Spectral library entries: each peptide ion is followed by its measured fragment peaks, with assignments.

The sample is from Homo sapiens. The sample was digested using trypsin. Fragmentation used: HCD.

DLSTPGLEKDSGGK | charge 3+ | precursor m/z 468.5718
101.071 2
102.055 5 E immonium
116.071 6
120.081 4
127.087 3 internal PG-28
129.102 13 y1-18
130.086 4 y1-17
136.076 15
141.102 6
143.081 8
143.118 3
145.097 3
147.113 7 y1
155.081 8 internal PG
156.102 4
157.133 4
161.092 9 internal ST-28
173.092 5
173.128 3
175.118 3
183.112 8
184.096 3
187.107 3 y2-17
189.087 7 internal ST
197.128 5
201.123 100 a2
204.134 4 y2
212.103 5
215.139 6 internal LE-28
229.118 13 b2
232.140 3
243.133 3 internal LE
249.159 11
268.165 3 internal PGL
278.153 4
291.166 3
347.167 3
348.187 11 y4
362.210 7
397.208 2 internal PGLE
410.737 25
445.731 5 y9^2+
463.214 3 y5
464.217 6
485.252 4 y10-18^2+
494.258 69 y10^2+
544.782 6 y11^2+
561.774 6
569.340 5
579.293 2 y12-18^2+
588.297 6 y12^2+
591.307 4 y6
593.258 6
626.361 6
640.329 3 internal PGLEKD
661.350 11
692.327 4
720.349 6 y7
723.413 22
738.402 3
824.414 6
833.435 3 y8
890.456 8 y9
987.509 11 y10
Probability correct: 0.99

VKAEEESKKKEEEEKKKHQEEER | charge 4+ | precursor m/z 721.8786
129.104 80
175.120 12 y1
183.151 3
228.137 3
228.172 10 b2
304.164 10 y2
414.193 2 y6^2+
489.281 6
490.285 9
495.306 2
506.265 4
509.277 3
606.337 3 y9^2+
620.314 3
620.826 2
662.683 3
665.085 2 y21^4+
665.336 7 y21^4+ M+1
669.302 3 b6-17
669.804 9
676.348 6
690.319 3 y5
693.104 2
697.112 13 y22^4+
697.362 21 y22^4+ M+1
697.614 22 y22^4+ M+2
702.359 2
703.351 6
704.345 7
711.125 3
717.378 6 parent-18^4+
717.620 12 parent-17^4+
717.880 7
718.371 2
719.375 52
720.112 3
735.375 2 y11^2+
776.735 3 y18^3+
777.071 6 y18^3+ M+1
800.890 2
802.404 2
819.752 7 y19^3+
827.370 7 y6
857.419 2
861.114 5 b21^3+
862.771 4 y20^3+
863.106 12
864.414 6 y13^2+
864.921 8 y13^2+ M+1
880.766 5
886.447 55 y21^3+
886.779 100 y21^3+ M+1
901.464 3 b8
928.461 3 y14^2+
929.139 7 y22^3+
955.473 3 y7
993.014 2
1011.501 3
1012.520 3
1017.531 3
1021.532 2
1029.562 4 b9
1084.556 2
1242.610 3
Probability correct: 0.99

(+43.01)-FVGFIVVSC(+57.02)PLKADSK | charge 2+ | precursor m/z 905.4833
101.071 5
102.056 8
110.071 9
120.081 63 F immonium
129.102 95 y1-18
130.086 16 y1-17
136.076 17
141.101 5
147.113 17 y1
157.947 4
163.086 22 a1
171.111 4
175.118 17
179.132 4
183.148 5 internal PL-28
185.164 21
191.081 31 b1
199.181 5
211.143 6 internal PL
215.138 6
216.098 5
229.412 5
233.162 5
234.144 17 y2
250.489 5
290.149 22 b2
304.166 14 internal VGF
318.145 5
318.182 7 internal GFI
339.235 6
347.171 100 b3
392.272 4
398.167 5
417.248 6 internal VGFI
466.242 5 a4
494.238 37 b4
548.303 4 y5
607.321 10 b5
663.935 5
758.436 15 y7
814.400 5
918.484 5 y8
1005.497 19 y9
1104.574 20 y10
1119.287 5
1203.624 23 y11
1204.646 6
1316.716 16 y12
Probability correct: 0.99

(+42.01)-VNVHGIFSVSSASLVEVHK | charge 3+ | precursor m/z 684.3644
102.055 10 E immonium
110.071 34 H immonium
114.091 17 a1
120.080 28 F immonium
129.102 17 y1-18
131.081 17 internal SA-28
136.075 11
147.113 25 y1
157.062 13 internal SS-18
159.076 13 internal SA
159.113 12
173.129 15 internal SL-28
175.072 13 internal SS
199.180 11
201.124 17 internal SL
228.099 19 internal SSA-18
246.110 13 internal SSA
256.130 29 b2
266.161 18 y2-18
284.172 65 y2
383.243 21 y3
405.221 16 b7^2+
406.237 14 y7^2+
429.237 12 internal SLVE
439.730 29 b8-18^2+
440.238 13
448.736 27 b8^2+
485.779 13
489.265 29 b9-18^2+
492.259 16 b4
512.280 41 y4
528.795 11 y10^2+
532.781 33 b10-18^2+
541.787 17 b10^2+
549.281 32 b5
567.301 20
576.307 15 b11-18^2+
611.350 66 y5
662.364 48 b6
669.836 21
689.398 10
724.438 42 y6
809.436 47 b7
811.465 100 y7
849.471 10
878.456 82 b8-18
879.446 33 b8-17
882.504 60 y8
883.529 19
896.461 98 b8
903.469 11
969.537 50 y9
977.513 32 b9-18
978.540 15
995.558 23
996.549 11
1038.581 21
1056.571 77 y10
1064.590 17
1082.586 15
1151.622 13
1152.605 12
1309.687 12
1574.317 10
Probability correct: 0.90